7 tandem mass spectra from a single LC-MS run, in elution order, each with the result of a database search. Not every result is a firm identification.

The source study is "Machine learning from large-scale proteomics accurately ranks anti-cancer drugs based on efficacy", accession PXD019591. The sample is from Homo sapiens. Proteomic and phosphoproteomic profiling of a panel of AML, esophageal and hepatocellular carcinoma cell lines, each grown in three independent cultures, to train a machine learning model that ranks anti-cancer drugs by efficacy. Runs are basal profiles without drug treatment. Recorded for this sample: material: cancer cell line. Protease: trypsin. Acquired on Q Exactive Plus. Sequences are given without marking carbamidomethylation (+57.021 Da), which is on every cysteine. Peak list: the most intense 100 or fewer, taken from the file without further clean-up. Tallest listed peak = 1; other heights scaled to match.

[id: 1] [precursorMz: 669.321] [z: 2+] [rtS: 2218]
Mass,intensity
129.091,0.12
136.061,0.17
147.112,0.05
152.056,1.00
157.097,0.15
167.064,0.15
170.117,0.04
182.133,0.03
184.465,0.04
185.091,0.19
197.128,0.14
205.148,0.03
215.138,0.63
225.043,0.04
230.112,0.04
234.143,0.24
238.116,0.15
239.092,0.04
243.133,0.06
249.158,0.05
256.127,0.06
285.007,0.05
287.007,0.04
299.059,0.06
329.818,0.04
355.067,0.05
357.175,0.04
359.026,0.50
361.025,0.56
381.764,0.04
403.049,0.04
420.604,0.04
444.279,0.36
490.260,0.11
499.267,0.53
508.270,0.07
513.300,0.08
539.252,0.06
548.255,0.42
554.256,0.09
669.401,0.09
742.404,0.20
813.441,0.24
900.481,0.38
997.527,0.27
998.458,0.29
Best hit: EIPSATQS(ph)PISK (0.90); alternatively EIPSAT(ph)QSPISK (0.10)
Same sequence; the site is what is uncertain.
Modified residues: phosphorylation on S8 | Elemental formula: C54H93N14O23P | Share of listed intensity explained: 55% | Cleavages seen: 5 of 11 | Source protein: Myb-binding protein 1A (MYBBP1A, Q9BQG0)
Fragment ions for the first candidate: 147.112 [y1 +K], 234.143 [y2 +S], 444.279 [y4 +PI], 998.458 [y9], 548.255 [y10^2 +P], 243.133 [b2 +EI], 513.300 [y5-H3PO4], 742.404 [y7-H3PO4], 813.441 [y8-H3PO4], 900.481 [y9-H3PO4], 997.527 [y10-H3PO4], 499.267 [y10-H3PO4^2], 539.252 [y10-H2O^2], 215.138 [a2], 157.097 [internal-PS-CO], 185.091 [internal-PS], 230.112 [internal-TQ], 238.116 [internal-PSA-H2O], 256.127 [internal-PSA], 357.175 [internal-PSAT]

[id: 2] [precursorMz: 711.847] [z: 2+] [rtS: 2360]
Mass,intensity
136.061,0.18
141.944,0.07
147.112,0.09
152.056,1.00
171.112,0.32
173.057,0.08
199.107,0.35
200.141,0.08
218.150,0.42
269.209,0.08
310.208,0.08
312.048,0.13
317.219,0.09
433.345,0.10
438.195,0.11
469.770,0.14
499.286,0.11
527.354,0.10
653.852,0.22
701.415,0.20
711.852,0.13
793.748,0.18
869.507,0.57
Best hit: TPTSS(ph)PASSPLVAK (0.90); alternatively TPTS(ph)SPASSPLVAK (0.05)
Same sequence; the site is what is uncertain.
Modified residues: phosphorylation on S5 | Elemental formula: C58H100N15O24P | Share of listed intensity explained: 49% | Cleavages seen: 7 of 13 | Source protein: Ribosomal RNA processing protein 1 homolog B (RRP1B, Q14684)
Fragment ions for the first candidate: 147.112 [y1 +K], 218.150 [y2 +A], 317.219 [y3 +V], 527.354 [y5 +PL], 701.415 [y7 +SS], 869.507 [y9 +PA], 199.107 [b2 +TP], 200.141 [y2-H2O], 469.770 [y10-H3PO4^2], 171.112 [a2]

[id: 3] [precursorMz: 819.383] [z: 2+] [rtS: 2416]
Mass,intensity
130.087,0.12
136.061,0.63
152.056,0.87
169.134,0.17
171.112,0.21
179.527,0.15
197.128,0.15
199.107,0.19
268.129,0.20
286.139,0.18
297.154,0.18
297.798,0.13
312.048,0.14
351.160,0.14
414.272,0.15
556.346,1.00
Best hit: TPSTPVACST(ph)PAQLK (0.25); alternatively TPSTPVACS(ph)TPAQLK (0.15); alternatively TPST(ph)PVACSTPAQLK (0.15); alternatively none of these (0.45)
Same sequence; the site is what is uncertain.
Fragment ions for the first candidate: 556.346 [y5], 199.107 [b2 +TP], 286.139 [b3 +S], 130.087 [y1-NH3], 268.129 [b3-H2O], 171.112 [a2], 169.134 [internal-PV-CO], 197.128 [internal-PV], 297.154 [internal-PAQ]

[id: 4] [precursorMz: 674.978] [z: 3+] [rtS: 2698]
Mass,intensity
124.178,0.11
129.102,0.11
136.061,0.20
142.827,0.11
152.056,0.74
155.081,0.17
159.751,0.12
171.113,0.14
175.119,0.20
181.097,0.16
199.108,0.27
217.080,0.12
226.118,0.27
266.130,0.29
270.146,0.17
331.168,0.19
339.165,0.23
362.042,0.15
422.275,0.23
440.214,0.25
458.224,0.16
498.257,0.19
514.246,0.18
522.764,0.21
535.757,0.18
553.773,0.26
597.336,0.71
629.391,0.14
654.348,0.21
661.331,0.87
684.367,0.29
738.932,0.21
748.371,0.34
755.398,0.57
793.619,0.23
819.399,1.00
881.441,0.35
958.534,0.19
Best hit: TPASTPVSGT(ph)PQASPM(ox)IER (0.65); alternatively TPASTPVS(ph)GTPQASPM(ox)IER (0.30)
Same sequence; the site is what is uncertain.
Source protein: BAR/IMD domain-containing adapter protein 2-like 1 (BAIAP2L1, Q9UHR4)
Fragment ions for the first candidate: 175.119 [y1 +R], 661.331 [y5], 331.168 [y5^2], 748.371 [y6 +S], 819.399 [y7 +A], 522.764 [y9^2 +PQ], 199.108 [b2 +TP], 270.146 [b3 +A], 458.224 [b5 +ST], 654.348 [b7 +PV], 597.336 [y5-CH4SO], 684.367 [y6-CH4SO], 514.246 [y9-NH3^2], 181.097 [b2-H2O], 339.165 [b4-H2O], 440.214 [b5-H2O], 881.441 [b10-H3PO4], 171.113 [a2], 226.118 [internal-PQ]

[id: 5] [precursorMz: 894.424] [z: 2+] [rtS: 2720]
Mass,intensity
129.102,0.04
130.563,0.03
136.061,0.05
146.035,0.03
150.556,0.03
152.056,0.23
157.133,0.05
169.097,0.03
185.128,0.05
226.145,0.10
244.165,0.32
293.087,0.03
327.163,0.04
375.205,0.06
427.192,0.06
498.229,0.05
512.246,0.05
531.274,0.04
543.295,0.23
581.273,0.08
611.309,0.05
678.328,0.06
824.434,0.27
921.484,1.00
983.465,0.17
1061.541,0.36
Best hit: ALSGGGSVAS(ph)PPPSPAMPK (0.90)
Modified residues: phosphorylation on S10 | Elemental formula: C74H123N20O27PS | Share of listed intensity explained: 75% | Cleavages seen: 6 of 18 | Source protein: GRB10-interacting GYF protein 1 (GIGYF1, O75420)
Fragment ions: 244.165 [y2 +PK], 375.205 [y3 +M], 543.295 [y5 +PA], 824.434 [y8 +PPS], 921.484 [y9 +P], 185.128 [b2 +AL], 129.102 [y1-H2O], 1061.541 [y11-H3PO4], 531.274 [y11-H3PO4^2], 512.246 [b7-H2O], 611.309 [b8-H2O], 157.133 [a2], 169.097 [internal-PA], 581.273 [internal-PPSPAM]

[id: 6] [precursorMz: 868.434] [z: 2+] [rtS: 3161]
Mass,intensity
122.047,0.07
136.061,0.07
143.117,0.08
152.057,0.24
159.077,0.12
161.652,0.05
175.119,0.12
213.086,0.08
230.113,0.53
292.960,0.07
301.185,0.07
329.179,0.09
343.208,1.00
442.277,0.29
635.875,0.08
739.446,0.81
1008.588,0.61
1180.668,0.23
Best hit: SAAVETASLS(ph)PSLVPAR (0.85); alternatively SAAVETAS(ph)LSPSLVPAR (0.15)
Same sequence; the site is what is uncertain.
Modified residues: phosphorylation on S10 | Elemental formula: C71H123N20O28P | Share of listed intensity explained: 84% | Cleavages seen: 7 of 16 | Source protein: Protein CLEC16A (CLEC16A, Q2KHT3)
Fragment ions for the first candidate: 175.119 [y1 +R], 343.208 [y3 +PA], 442.277 [y4 +V], 739.446 [y7 +PSL], 159.077 [b2 +SA], 230.113 [b3 +A], 329.179 [b4 +V], 1008.588 [y10-H3PO4], 1180.668 [y12-H3PO4], 301.185 [a4]

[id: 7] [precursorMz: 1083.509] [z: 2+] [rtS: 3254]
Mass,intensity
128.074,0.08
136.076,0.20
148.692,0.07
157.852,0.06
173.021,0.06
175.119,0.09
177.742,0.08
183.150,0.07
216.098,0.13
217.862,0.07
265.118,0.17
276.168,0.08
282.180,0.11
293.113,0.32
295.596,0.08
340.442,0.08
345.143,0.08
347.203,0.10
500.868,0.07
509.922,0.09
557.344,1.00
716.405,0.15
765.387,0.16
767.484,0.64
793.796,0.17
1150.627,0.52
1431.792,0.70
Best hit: YESQEPLAGQES(ph)PLPLATR (0.90)
Modified residues: phosphorylation on S12 | Elemental formula: C91H145N24O35P | Share of listed intensity explained: 82% | Cleavages seen: 7 of 18 | Source protein: 182 kDa tankyrase-1-binding protein (TNKS1BP1, Q9C0C2)
Fragment ions: 175.119 [y1 +R], 276.168 [y2 +T], 347.203 [y3 +A], 557.344 [y5 +PL], 767.484 [y7 +PL], 765.387 [y14^2], 293.113 [b2 +YE], 1150.627 [y11-H3PO4], 1431.792 [y14-H3PO4], 716.405 [y14-H3PO4^2], 265.118 [a2], 216.098 [internal-SQ], 282.180 [internal-PLA], 345.143 [internal-ESQ], 136.076 [immonium Y]